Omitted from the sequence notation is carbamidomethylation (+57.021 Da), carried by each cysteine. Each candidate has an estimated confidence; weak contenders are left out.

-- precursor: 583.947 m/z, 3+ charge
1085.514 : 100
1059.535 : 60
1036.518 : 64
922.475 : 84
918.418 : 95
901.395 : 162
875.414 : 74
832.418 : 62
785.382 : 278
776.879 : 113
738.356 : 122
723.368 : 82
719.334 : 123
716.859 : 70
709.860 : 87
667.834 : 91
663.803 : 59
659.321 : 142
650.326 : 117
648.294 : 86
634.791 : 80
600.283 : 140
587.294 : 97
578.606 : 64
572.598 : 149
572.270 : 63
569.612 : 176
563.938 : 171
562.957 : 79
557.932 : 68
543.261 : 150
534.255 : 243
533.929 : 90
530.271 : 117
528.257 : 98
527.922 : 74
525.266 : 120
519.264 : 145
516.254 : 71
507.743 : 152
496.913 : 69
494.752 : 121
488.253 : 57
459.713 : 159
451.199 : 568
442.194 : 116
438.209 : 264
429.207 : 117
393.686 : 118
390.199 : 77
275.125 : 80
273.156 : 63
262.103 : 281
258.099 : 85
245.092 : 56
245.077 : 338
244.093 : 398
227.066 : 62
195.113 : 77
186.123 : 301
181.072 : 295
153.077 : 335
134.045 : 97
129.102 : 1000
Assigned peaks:
451.199 b7-17(2+)
244.093 y2-18
245.077 y2-17
153.077 a1
186.123 internal GK
181.072 b1
262.103 y2
785.382 y14(2+)
534.255 y5
901.395 b7-17
459.713 b7(2+)
507.743 b8-17(2+)
543.261 b9-17(2+)
600.283 b10-17(2+)
719.334 y7
393.686 b6-17(2+)
429.207 y4-18
776.879 y14-17(2+)
1085.514 b9-17
134.045 y1
918.418 b7
648.294 y6
390.199 y3
875.414 prec(2+)
516.254 b8(2+)
716.859 y13(2+)
273.156 internal SGK
832.418 y8
Sequence: (+43.01)-HHTRIDDIANSGKQD (very low)
Precursor neutral mass: 1748.819 Da

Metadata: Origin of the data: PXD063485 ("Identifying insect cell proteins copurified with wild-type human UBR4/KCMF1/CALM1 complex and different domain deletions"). The material is from Trichoplusia ni. Conditions of this sample: strain: High Five cells; material: purified recombinant human UBR4/KCMF1/CALM1 complex with copurified insect proteins; extract: HisTrap affinity and size-exclusion purification. The protease here was trypsin. Spectra were recorded on Orbitrap Exploris 480 using HCD fragmentation.